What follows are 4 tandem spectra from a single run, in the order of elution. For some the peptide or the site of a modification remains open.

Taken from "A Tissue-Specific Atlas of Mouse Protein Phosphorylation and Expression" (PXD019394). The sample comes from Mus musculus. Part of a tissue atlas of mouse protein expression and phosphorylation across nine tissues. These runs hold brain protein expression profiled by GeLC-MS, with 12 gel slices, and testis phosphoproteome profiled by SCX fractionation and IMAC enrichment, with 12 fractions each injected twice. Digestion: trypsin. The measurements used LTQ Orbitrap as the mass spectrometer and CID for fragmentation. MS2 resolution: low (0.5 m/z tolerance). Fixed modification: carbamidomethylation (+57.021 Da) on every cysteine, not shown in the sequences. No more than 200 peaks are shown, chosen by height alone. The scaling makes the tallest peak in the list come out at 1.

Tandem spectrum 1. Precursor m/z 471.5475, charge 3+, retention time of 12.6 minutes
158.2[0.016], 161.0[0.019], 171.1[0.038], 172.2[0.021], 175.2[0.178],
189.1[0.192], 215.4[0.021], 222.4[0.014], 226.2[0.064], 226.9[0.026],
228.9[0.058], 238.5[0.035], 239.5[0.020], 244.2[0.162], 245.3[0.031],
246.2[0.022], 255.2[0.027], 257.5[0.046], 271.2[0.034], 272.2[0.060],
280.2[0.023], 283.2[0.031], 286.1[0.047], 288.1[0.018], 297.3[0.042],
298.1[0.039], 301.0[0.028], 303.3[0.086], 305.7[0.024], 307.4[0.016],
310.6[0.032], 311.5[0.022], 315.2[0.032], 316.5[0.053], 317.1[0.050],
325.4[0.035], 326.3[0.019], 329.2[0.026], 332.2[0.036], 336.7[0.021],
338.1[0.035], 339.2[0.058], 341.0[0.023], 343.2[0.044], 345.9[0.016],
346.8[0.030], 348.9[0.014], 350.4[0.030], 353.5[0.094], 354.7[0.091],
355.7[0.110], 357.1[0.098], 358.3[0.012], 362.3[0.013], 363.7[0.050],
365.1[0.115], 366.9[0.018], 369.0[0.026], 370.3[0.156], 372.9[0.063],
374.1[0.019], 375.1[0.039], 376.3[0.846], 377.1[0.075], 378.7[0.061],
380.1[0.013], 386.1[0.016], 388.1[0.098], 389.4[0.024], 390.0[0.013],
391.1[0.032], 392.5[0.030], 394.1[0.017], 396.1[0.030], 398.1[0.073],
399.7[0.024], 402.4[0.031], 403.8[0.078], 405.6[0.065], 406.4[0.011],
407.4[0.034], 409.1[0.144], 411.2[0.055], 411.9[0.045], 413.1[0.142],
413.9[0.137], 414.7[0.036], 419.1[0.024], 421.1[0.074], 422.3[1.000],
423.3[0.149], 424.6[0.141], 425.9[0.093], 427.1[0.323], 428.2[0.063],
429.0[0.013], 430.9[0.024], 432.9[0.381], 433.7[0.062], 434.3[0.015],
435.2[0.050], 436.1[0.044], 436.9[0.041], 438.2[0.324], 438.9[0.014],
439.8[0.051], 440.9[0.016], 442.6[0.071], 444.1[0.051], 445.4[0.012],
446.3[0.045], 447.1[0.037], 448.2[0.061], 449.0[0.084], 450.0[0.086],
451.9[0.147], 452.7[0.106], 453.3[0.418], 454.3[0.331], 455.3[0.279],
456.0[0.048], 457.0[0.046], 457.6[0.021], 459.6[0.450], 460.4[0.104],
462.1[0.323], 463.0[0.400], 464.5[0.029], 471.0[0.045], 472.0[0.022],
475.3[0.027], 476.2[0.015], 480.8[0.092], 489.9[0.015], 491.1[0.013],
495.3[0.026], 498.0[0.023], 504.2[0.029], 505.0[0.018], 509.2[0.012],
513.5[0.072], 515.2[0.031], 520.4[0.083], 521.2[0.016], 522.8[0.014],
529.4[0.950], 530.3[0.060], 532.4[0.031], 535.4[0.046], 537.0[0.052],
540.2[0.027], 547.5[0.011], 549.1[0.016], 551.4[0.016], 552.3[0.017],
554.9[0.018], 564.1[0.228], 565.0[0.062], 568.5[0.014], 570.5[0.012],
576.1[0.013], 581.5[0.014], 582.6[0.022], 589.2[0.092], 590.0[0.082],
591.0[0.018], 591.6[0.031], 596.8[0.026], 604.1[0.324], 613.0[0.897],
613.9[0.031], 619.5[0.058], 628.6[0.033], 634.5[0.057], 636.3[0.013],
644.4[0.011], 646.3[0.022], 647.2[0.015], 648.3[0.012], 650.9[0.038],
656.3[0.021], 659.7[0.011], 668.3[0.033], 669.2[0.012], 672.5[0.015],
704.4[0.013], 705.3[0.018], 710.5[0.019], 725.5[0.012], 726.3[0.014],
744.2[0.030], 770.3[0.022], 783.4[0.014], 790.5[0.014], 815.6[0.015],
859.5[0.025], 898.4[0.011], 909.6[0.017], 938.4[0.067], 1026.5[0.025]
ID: STS[Phospho]PTRGGGGSAAAR (confident, 98%)
Protein's organism: Mus musculus
Fragment matches: y1 175.2, b2 189.1, y12^3 353.5, b6^2 355.7, y4-H2O 370.3, y4 388.1, y13^3 409.1, b8^2 413.1, b4 453.3, y5 475.3, y11^2 480.8, y12-H2O^2 520.4, y12^2 529.4, y6 532.4, y13-H3PO4^2 564.1, y7 589.2, y13^2 613.0, y8 646.3, y10 859.5, b10 938.4

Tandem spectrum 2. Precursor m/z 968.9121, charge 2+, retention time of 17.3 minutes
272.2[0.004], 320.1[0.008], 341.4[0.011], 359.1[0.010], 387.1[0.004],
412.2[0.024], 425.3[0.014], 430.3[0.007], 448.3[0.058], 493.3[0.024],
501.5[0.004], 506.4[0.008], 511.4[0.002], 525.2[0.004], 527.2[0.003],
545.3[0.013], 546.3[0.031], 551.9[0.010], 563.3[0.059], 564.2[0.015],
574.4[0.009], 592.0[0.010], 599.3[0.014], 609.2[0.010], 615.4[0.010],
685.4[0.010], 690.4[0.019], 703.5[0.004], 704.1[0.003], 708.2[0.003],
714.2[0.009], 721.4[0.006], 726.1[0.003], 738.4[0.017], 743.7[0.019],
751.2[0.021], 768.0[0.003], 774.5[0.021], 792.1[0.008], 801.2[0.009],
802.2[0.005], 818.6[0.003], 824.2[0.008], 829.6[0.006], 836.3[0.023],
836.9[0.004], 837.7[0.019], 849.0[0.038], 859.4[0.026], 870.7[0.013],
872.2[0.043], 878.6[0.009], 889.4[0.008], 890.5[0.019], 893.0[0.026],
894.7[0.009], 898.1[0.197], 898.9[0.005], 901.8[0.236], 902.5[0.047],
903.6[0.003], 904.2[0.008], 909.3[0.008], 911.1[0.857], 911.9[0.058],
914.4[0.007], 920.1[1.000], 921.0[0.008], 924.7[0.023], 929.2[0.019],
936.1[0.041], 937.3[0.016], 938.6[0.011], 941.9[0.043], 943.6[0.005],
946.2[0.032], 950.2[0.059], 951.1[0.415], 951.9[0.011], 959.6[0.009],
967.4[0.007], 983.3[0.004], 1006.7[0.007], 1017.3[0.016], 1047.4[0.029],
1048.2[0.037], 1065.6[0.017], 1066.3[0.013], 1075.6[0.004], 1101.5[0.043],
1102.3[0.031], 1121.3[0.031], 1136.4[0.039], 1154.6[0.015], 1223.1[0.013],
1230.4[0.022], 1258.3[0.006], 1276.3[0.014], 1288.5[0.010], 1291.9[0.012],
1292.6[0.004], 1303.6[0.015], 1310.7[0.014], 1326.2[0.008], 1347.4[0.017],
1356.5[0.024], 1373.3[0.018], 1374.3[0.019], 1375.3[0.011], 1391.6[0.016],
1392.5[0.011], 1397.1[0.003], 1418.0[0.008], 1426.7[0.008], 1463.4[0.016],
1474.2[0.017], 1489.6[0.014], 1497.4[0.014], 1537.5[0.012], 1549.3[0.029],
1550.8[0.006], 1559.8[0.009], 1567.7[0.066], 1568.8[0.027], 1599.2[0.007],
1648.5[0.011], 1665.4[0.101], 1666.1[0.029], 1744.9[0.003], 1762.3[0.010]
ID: [Gln->pyro-Glu]-QAHKDSGETQASSSTS[Phospho]PR (unlikely, 35%); [Gln->pyro-Glu]-QAHKDSGETQASSS[Phospho]TSPR (unlikely, 25%); [Gln->pyro-Glu]-QAHKDSGETQASSST[Phospho]SPR (unlikely, 10%); [Gln->pyro-Glu]-QAHKDSGETQAS[Phospho]SSTSPR (unlikely, 10%); other (unlikely, 20%)
Fragment matches for the leading candidate: b4 448.3, b5-NH3 546.3, b5 563.3, b5 iso1 564.2, y8-H3PO4 774.5, b8 836.3, y8 872.2, y9-H3PO4 902.5, y9-H3PO4 iso1 903.6, precursor-H3PO4^2 920.1, b10-H2O 1047.4, b10-NH3 1048.2, y10 1101.5, y10 iso1 1102.3, b11 1136.4, y11 1230.4, y13-H2O 1356.5, b16-H3PO4 1567.7, b16-H3PO4 iso1 1568.8, b16 1665.4

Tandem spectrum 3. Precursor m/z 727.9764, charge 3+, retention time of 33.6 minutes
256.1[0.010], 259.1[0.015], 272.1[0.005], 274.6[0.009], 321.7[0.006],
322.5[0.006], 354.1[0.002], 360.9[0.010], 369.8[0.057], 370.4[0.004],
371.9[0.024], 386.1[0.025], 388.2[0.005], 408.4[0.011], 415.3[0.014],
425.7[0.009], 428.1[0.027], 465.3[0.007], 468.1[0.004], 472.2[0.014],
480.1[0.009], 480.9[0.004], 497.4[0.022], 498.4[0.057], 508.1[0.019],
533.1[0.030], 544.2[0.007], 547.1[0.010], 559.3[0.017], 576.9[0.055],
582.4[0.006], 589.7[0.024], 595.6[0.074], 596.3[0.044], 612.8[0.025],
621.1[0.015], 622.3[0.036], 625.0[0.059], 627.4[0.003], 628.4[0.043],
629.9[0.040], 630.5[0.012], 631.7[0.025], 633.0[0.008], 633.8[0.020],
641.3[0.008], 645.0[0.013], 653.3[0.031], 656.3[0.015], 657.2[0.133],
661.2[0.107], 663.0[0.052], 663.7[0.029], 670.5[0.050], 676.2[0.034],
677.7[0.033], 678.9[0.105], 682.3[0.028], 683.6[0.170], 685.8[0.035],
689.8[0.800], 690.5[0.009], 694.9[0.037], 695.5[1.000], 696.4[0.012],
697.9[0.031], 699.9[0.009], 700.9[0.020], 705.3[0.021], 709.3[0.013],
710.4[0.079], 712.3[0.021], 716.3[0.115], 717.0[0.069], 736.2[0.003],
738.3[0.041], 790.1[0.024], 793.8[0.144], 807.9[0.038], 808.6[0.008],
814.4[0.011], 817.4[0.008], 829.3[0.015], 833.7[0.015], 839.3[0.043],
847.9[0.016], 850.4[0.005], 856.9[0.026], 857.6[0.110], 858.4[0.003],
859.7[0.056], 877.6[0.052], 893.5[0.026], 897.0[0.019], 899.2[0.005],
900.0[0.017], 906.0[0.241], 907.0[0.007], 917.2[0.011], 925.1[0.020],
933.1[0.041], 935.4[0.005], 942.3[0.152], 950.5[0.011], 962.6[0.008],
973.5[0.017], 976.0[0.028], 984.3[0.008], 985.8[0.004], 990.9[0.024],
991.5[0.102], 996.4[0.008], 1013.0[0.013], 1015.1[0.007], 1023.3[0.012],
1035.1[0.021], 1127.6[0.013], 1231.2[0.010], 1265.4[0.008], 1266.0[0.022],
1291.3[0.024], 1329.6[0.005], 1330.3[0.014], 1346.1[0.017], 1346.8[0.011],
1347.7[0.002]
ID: NSGLGS[Phospho]PSHLCSS[Phospho]PPGPSRK (likely, 80%); NSGLGS[Phospho]PSHLCS[Phospho]SPPGPSRK (unlikely, 15%)
Protein's organism: Mus musculus
Fragment matches for the leading candidate: y7^2 369.8, y10^2 576.9, b6 596.3, y18^3 661.2, b7-NH3 676.2, b8-H3PO4 682.3, y19^3 689.8, precursor-H3PO4^3 695.5, y7 738.3, y14^2 793.8, y16-H3PO4^2 856.9, y15^2 877.6, y16^2 906.0, y18-H3PO4^2 942.3, y18^2 990.9

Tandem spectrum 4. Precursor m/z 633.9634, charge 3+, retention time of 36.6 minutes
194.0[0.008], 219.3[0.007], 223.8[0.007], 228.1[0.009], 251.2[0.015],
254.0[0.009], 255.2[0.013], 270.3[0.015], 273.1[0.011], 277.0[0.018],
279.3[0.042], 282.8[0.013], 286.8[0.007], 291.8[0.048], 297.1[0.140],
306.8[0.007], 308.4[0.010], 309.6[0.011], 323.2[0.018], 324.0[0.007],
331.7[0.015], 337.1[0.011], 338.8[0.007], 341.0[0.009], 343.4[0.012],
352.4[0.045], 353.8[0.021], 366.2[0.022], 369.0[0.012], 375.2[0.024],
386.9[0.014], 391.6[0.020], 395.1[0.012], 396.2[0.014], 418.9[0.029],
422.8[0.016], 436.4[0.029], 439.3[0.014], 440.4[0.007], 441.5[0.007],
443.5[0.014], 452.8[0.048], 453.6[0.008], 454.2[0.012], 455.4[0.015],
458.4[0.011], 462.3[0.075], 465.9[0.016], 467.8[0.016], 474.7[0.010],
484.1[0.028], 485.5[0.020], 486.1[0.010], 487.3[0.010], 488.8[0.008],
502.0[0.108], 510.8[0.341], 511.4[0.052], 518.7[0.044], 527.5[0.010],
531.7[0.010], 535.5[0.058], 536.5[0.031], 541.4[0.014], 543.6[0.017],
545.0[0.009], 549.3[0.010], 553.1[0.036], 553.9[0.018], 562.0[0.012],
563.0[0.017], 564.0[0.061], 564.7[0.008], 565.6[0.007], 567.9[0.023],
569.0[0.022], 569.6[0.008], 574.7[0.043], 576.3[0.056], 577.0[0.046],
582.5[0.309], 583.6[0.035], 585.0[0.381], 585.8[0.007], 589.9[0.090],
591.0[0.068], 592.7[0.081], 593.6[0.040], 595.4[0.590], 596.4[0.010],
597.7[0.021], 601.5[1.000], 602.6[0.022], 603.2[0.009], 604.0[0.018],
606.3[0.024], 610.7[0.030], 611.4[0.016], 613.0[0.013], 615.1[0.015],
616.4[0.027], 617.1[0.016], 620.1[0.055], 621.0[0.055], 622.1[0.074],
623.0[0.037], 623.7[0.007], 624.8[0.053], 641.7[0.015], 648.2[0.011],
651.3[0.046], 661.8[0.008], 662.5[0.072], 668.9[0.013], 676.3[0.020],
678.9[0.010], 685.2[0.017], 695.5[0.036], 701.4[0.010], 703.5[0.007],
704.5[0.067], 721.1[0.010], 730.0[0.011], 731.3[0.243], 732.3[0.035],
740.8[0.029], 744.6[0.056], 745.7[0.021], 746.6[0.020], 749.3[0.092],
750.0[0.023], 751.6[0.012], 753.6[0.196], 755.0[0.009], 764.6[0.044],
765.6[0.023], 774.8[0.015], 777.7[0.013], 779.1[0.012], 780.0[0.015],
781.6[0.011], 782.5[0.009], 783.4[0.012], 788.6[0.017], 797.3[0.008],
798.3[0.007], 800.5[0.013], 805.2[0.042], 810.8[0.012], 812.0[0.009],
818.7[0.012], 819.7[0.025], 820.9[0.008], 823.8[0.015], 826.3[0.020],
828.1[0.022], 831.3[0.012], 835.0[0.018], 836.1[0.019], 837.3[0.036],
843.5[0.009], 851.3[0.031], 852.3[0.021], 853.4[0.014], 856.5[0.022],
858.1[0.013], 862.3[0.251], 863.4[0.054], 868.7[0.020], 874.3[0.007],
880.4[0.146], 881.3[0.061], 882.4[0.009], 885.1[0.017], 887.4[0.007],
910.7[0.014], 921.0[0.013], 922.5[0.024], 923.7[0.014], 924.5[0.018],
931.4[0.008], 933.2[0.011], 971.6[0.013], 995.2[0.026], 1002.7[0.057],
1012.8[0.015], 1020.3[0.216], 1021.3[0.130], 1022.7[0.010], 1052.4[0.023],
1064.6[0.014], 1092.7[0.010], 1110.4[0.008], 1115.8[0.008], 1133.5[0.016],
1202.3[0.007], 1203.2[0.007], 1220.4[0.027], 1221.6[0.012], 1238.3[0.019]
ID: RAS[Phospho]PGLSMPSS[Phospho]SPPIKK (likely, 70%); RAS[Phospho]PGLSMPSSS[Phospho]PPIKK (unlikely, 15%); RAS[Phospho]PGLSMPS[Phospho]SSPPIKK (unlikely, 10%)
Protein's organism: Mus musculus
Fragment matches for the leading candidate: b3-H3PO4 297.1, y9-H2O^2 502.0, y9^2 510.8, y5 582.5, y5 iso1 583.6, precursor-H3PO4^3 601.5, b11^2 616.4, b7-H2O 731.3, b7 749.3, y14^2 753.6, b15-H3PO4^2 764.6, b8-H2O 862.3, b8-H2O iso1 863.4, b8 880.4, b8 iso1 881.3, y9-H3PO4 922.5, y9 1020.3, y9 iso1 1021.3